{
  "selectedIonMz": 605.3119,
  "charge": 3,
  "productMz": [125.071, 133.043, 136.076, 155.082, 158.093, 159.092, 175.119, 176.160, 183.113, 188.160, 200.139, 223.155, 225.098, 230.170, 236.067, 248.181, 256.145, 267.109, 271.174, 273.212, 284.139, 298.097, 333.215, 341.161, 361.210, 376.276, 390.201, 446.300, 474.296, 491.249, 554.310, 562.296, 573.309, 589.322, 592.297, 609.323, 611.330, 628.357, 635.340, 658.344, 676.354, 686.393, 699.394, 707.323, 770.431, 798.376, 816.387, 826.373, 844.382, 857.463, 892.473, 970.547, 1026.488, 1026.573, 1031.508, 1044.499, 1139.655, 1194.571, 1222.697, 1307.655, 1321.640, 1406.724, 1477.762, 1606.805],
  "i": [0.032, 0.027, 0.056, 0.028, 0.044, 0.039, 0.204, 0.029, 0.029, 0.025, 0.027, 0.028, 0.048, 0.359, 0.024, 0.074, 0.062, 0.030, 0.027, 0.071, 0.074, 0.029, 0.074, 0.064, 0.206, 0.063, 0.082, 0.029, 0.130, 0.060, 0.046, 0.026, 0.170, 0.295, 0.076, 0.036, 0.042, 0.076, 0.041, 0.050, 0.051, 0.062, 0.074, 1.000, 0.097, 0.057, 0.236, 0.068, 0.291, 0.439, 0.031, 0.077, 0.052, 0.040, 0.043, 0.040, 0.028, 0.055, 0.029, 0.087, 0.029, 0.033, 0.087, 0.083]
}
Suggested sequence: (+229.16)-C(+57.02)TTDHISAAGPWLR
How sure: high, 99%
Alternative assignments: none
Mods: a TMT 6/10/11-plex tag on the N-terminus and carbamidomethylation on C1
Chemical formula: C76[13C]4H125N22[15N]O23S
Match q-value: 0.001
Fragment annotation:
b4+ 707.32
y8+ 857.46
intact tag 230.17
b5+ 844.38
a5+ 816.39
y1+ 175.12
y7+ 770.43
b1+ 390.20
y9+ 970.55
y5+ 628.36
b3+ 592.30
y6+ 699.39
int PW 284.14
b5-H2O+ 826.37
int GPW 341.16
int PW-CO 256.15
b2+ 491.25
b7-H2O+ 1026.49
y10++ 554.31
y1-NH3+ 158.09
y5-NH3+ 611.33
b7+ 1044.50
immonium W 159.09
y13-H2O+ 1406.72
int GP 155.08
y2-NH3+ 271.17
immonium C(cam) 133.04

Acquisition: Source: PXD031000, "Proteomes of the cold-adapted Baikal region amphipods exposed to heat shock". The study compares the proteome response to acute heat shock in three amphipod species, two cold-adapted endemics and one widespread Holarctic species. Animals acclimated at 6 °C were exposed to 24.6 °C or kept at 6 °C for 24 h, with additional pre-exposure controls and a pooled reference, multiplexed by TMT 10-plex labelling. Experimental condition: organism: Eulimnogammarus cyaneus; material: whole body; mixed conditions: heat shock (24.6 °C, 24 h), control 6 °C before and after exposition, pooled reference. Proteins were proteolysed with trypsin. Instrument for these spectra: Q Exactive. Fragment m/z values are singly charged equivalents where a charge could be assigned, and as recorded otherwise.